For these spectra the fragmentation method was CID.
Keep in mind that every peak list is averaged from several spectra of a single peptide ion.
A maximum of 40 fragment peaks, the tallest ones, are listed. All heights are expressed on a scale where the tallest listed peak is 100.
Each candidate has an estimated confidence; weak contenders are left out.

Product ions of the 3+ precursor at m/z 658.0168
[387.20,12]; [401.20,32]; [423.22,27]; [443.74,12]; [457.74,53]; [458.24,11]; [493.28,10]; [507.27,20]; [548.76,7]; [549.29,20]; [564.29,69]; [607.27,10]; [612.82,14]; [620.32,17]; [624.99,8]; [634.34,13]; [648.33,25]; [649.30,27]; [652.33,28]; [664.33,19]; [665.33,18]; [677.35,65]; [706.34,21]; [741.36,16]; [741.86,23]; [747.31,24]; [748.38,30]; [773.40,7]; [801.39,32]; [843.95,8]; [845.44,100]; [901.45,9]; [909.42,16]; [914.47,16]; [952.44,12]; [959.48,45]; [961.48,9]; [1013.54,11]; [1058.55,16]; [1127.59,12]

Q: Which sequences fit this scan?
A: VADHGLAHLVNPAGAATTTR
How sure: confident

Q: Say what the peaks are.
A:
401.20,b8++
423.22,y9++
457.74,b9++
458.24,b9++ isotope
507.27,b10++
549.29,y5
564.29,b11++
612.82,b12++
620.32,y6
624.99,y19+++
648.33,b13++
652.33,precursor-NH3+++
664.33,b7
677.35,y7
748.38,y8
773.40,a8
801.39,b8
843.95,y17++
845.44,y9
901.45,y18++
914.47,b9
959.48,y10
1013.54,b10
1058.55,y11
1127.59,b11